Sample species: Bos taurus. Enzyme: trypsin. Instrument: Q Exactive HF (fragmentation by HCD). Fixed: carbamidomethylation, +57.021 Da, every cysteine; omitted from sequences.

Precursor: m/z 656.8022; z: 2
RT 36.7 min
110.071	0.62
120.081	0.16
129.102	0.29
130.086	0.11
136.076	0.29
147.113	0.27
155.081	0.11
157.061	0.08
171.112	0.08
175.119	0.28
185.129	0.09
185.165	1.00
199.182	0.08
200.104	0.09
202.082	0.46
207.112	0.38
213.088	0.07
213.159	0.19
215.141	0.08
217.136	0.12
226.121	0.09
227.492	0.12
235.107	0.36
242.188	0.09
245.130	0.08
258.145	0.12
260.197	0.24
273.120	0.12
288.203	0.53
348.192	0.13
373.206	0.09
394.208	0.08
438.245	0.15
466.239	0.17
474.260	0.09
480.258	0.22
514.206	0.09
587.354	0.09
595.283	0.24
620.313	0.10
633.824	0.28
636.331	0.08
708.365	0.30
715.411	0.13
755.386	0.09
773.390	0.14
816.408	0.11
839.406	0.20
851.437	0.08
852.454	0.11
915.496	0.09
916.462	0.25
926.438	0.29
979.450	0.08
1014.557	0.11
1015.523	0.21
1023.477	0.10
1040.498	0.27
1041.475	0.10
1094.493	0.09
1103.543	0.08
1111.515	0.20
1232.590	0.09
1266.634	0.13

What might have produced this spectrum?
SNANSMIDAFSR
Est. probability: 99%
Alternatives: none

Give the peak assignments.
120.08 → F immonium
175.12 → y1
202.08 → b2
273.12 → b3
480.26 → y4
595.28 → y5
708.37 → y6
839.41 → y7
926.44 → y8
1094.49 → y10-NH3
1111.52 → y10
Likely interfering peptide: LVSGIAHPGPAAGVYETTQHFNDIK/4 at m/z 656.34, with y1 147.11, b2 213.16, y2 260.20, y5 636.33, y6 773.39, y9 1103.54, y10 1232.59